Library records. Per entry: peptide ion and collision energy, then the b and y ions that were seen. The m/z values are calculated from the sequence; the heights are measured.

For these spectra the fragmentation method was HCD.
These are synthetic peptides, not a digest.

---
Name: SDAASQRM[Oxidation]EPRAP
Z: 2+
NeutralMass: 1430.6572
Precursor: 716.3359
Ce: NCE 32
mz: [116.071, 187.108, 203.066, 274.103, 343.209, 345.140, 440.262, 544.269, 569.304, 615.306, 623.286, 658.804, 716.332, 716.340, 992.410]
intensity: [1, 1, 1, 2, 1, 1, 18, 1, 1, 13, 3, 1, 100, 100, 4]
label: ["y1+", "y2+", "b2+", "b3+", "y3+", "b4+", "y4+", "y9++", "y5+", "y11++", "b11++", "b12++", "b7+", "y6+", "b9+"]

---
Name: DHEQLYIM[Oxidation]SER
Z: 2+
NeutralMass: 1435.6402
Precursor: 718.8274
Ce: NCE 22
mz: [175.119, 253.093, 304.162, 382.136, 391.194, 510.194, 538.229, 592.784, 623.278, 651.313, 661.314, 786.342, 814.376, 899.426, 927.460, 1046.461, 1055.519, 1184.562, 1262.536]
intensity: [9, 100, 2, 58, 14, 40, 21, 2, 53, 33, 55, 26, 69, 15, 37, 9, 44, 72, 4]
label: ["y1+", "b2+", "y2+", "b3+", "y3+", "b4+", "y4+", "y9++", "b5+", "y5+", "y10++", "b6+", "y6+", "b7+", "y7+", "b8+", "y8+", "y9+", "b10+"]

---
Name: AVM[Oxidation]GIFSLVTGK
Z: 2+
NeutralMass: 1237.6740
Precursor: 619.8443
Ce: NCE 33
mz: [147.113, 171.113, 204.134, 305.182, 318.148, 375.170, 376.221, 404.250, 461.274, 488.254, 517.334, 534.792, 584.326, 604.366, 635.322, 722.354, 751.435, 864.519, 921.540, 1068.576, 1167.644]
intensity: [8, 41, 18, 52, 59, 22, 1, 21, 3, 6, 10, 14, 2, 28, 1, 1, 100, 14, 65, 25, 1]
label: ["y1+", "b2+", "y2+", "y3+", "b3+", "b4+", "y7++", "y4+", "y9++", "b5+", "y5+", "y10++", "y11++", "y6+", "b6+", "b7+", "y7+", "y8+", "y9+", "y10+", "y11+"]

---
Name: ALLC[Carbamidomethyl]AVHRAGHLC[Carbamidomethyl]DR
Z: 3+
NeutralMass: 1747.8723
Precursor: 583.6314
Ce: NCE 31
mz: [175.119, 185.128, 290.146, 298.213, 350.663, 414.693, 450.177, 458.243, 461.258, 492.743, 496.777, 525.287, 529.280, 561.273, 563.261, 593.817, 610.807, 628.349, 646.325, 650.359, 700.320, 726.341, 730.374, 757.341, 782.883, 787.888, 828.378, 839.425]
intensity: [18, 33, 1, 6, 2, 1, 3, 2, 2, 8, 1, 1, 2, 19, 5, 1, 21, 1, 51, 1, 3, 100, 1, 2, 83, 3, 4, 4]
label: ["y1+", "b2+", "y2+", "b3+", "y5++", "y7++", "y3+", "b4+", "b8++", "y8++", "b9++", "b10++", "b5+", "y9++", "y4+", "b11++", "y10++", "b6+", "y11++", "b12++", "y5+", "y12++", "b13++", "y6+", "y13++", "b14++", "y7+", "y14++"]

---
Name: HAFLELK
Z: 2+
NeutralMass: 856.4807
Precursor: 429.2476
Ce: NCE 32
mz: [147.113, 209.103, 260.197, 356.172, 389.239, 469.256, 502.324, 598.298, 649.392, 711.382, 720.429]
intensity: [86, 100, 51, 47, 14, 50, 7, 78, 25, 10, 25]
label: ["y1+", "b2+", "y2+", "b3+", "y3+", "b4+", "y4+", "b5+", "y5+", "b6+", "y6+"]

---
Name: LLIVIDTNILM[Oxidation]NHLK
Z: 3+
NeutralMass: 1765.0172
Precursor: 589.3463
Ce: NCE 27
mz: [147.113, 227.175, 260.197, 340.259, 386.213, 397.256, 439.328, 442.755, 499.776, 511.299, 550.300, 552.412, 607.814, 658.334, 664.356, 713.890, 770.432, 771.418, 826.974, 882.529, 884.502, 995.614, 998.545, 1099.593, 1214.620, 1327.704]
intensity: [2, 43, 3, 10, 1, 2, 3, 1, 1, 3, 7, 1, 16, 8, 59, 65, 100, 21, 14, 2, 5, 1, 6, 5, 11, 6]
label: ["y1+", "b2+", "y2+", "b3+", "y6++", "y3+", "b4+", "y7++", "y8++", "y4+", "y9++", "b5+", "y10++", "y5+", "y11++", "y12++", "y13++", "y6+", "y14++", "b8+", "y7+", "b9+", "y8+", "y9+", "y10+", "y11+"]

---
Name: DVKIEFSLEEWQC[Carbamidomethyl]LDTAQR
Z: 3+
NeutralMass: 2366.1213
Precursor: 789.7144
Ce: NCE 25
mz: [159.092, 175.119, 215.103, 303.178, 374.215, 432.206, 475.262, 585.324, 589.275, 590.289, 703.373, 832.885, 863.404, 991.463, 1177.542, 1190.594]
intensity: [38, 40, 100, 17, 11, 16, 21, 11, 12, 67, 51, 19, 92, 42, 19, 54]
label: ["immonium W", "y1+", "b2+", "y2+", "y3+", "y7++", "y4+", "b5+", "y9++", "y5+", "y6+", "b13++", "y7+", "y8+", "y9+", "b10+"]

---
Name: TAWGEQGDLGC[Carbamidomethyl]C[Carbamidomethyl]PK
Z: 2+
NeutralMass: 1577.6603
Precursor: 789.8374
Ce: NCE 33
mz: [147.113, 173.092, 244.166, 359.171, 404.196, 416.193, 545.235, 564.227, 621.248, 703.795, 734.332, 849.359, 906.381, 1034.439, 1163.482, 1220.503]
intensity: [25, 31, 60, 22, 60, 29, 9, 25, 89, 12, 76, 19, 100, 46, 23, 95]
label: ["y1+", "b2+", "y2+", "b3+", "y3+", "b4+", "b5+", "y4+", "y5+", "y12++", "y6+", "y7+", "y8+", "y9+", "y10+", "y11+"]

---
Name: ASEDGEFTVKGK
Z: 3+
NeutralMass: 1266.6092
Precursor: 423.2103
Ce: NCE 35
mz: [147.113, 159.076, 204.134, 266.676, 332.229, 340.211, 431.298, 433.243, 490.756, 532.345, 555.277, 598.793, 679.414, 808.456, 865.478, 980.505]
intensity: [58, 56, 78, 7, 100, 20, 48, 27, 22, 85, 8, 10, 78, 12, 24, 25]
label: ["y1+", "b2+", "y2+", "y5++", "y3+", "y6++", "y4+", "y8++", "y9++", "y5+", "y10++", "y11++", "y6+", "y7+", "y8+", "y9+"]

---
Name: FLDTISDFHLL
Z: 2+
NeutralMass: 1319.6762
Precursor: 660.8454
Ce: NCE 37
mz: [132.102, 245.186, 261.160, 376.187, 382.245, 477.234, 529.313, 644.340, 731.372, 844.456, 945.504, 1060.531, 1173.615]
intensity: [3, 13, 94, 42, 100, 16, 36, 14, 51, 18, 18, 42, 7]
label: ["y1+", "y2+", "b2+", "b3+", "y3+", "b4+", "y4+", "y5+", "y6+", "y7+", "y8+", "y9+", "y10+"]

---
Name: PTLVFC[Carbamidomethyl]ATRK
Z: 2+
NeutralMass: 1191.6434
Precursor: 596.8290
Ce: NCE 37
mz: [147.113, 199.108, 303.214, 312.192, 391.703, 404.262, 411.260, 441.237, 475.299, 497.779, 548.303, 635.329, 782.398, 881.466, 994.550, 1095.598]
intensity: [49, 45, 3, 32, 8, 3, 8, 5, 10, 4, 2, 35, 100, 64, 50, 34]
label: ["y1+", "b2+", "y2+", "b3+", "y6++", "y3+", "b4+", "y7++", "y4+", "y8++", "y9++", "y5+", "y6+", "y7+", "y8+", "y9+"]

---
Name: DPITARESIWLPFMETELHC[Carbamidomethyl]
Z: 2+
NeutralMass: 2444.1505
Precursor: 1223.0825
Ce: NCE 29
mz: [179.048, 316.107, 429.191, 558.234, 659.282, 788.324, 919.365, 983.516, 1060.501, 1134.062, 1163.486, 1165.569, 1169.595, 1276.570, 1282.679, 1462.649, 1526.800, 1657.841, 1786.883]
intensity: [3, 33, 11, 5, 8, 6, 4, 8, 5, 14, 43, 100, 13, 7, 41, 5, 3, 3, 4]
label: ["y1+", "y2+", "y3+", "y4+", "y5+", "y6+", "y7+", "b9+", "y17++", "b19++", "y9+", "y19++", "b10+", "y10+", "b11+", "y11+", "b13+", "b14+", "b15+"]

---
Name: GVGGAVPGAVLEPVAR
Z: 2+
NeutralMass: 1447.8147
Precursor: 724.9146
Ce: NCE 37
mz: [157.097, 175.119, 214.119, 246.156, 271.140, 342.177, 345.224, 441.246, 442.277, 504.795, 571.320, 666.357, 684.404, 696.404, 783.472, 854.509, 911.531, 1008.584, 1107.652, 1178.689, 1235.711, 1292.732]
intensity: [3, 6, 2, 1, 2, 22, 1, 2, 27, 3, 5, 1, 10, 1, 6, 3, 9, 100, 5, 1, 1, 1]
label: ["b2+", "y1+", "b3+", "y2+", "b4+", "b5+", "y3+", "b6+", "y4+", "y10++", "y5+", "b9+", "y6+", "y15++", "y7+", "y8+", "y9+", "y10+", "y11+", "y12+", "y13+", "y14+"]